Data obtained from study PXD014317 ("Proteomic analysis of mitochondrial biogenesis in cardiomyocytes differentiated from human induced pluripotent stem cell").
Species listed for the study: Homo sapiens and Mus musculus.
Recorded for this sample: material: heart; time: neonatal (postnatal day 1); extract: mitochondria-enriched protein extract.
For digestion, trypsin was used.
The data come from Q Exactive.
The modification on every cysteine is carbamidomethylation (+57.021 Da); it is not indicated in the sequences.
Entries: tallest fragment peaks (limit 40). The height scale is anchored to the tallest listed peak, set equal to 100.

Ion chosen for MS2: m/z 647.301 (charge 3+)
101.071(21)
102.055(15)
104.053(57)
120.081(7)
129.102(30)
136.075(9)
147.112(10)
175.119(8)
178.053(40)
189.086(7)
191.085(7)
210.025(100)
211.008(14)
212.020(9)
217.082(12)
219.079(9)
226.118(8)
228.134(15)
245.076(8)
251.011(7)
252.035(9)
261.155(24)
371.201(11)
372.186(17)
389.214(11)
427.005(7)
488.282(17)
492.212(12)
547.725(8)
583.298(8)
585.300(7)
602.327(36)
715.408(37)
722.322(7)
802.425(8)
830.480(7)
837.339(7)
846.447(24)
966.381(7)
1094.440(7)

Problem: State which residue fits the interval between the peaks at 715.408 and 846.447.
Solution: Gap 131.039: methionine (M), residue mass 131.040.

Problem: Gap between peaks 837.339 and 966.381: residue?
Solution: They sit 129.042 apart, and that matches glutamate (E) (residue mass 129.043).

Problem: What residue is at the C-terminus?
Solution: It is lysine (K).

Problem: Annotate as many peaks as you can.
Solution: [(147.112, "y1"), (261.155, "y2"), (389.214, "y3"), (488.282, "y4"), (602.327, "y5"), (715.408, "y6"), (846.447, "y7"), (219.079, "b2"), (722.322, "b6"), (837.339, "b7"), (966.381, "b8"), (1094.440, "b9"), (547.725, "b9 2+"), (129.102, "y1-H2O"), (371.201, "y3-H2O"), (372.186, "y3-NH3"), (585.300, "y5-NH3"), (191.085, "a2"), (217.082, "DE-CO internal"), (228.134, "LN internal"), (245.076, "DE internal"), (492.212, "SM(+15.99)KE internal"), (101.071, "Q immonium"), (102.055, "E immonium"), (104.053, "M immonium")]

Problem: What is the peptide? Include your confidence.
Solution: MSM(+15.99)KEVDEQMLNVQNK - 90% or M(+15.99)SMKEVDEQMLNVQNK - 10%

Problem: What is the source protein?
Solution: Tubulin beta-4B chain (TUBB4B, P68371, Homo sapiens), residues 321 to 336; the same sequence is also encoded elsewhere (other genes: 3).

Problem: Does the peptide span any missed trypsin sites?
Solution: The chain stayed uncut after K4, which makes 1.

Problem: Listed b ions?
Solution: b2, b6, b7, b8 and b9.

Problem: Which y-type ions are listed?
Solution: y1, y2, y3, y4, y5, y6 and y7.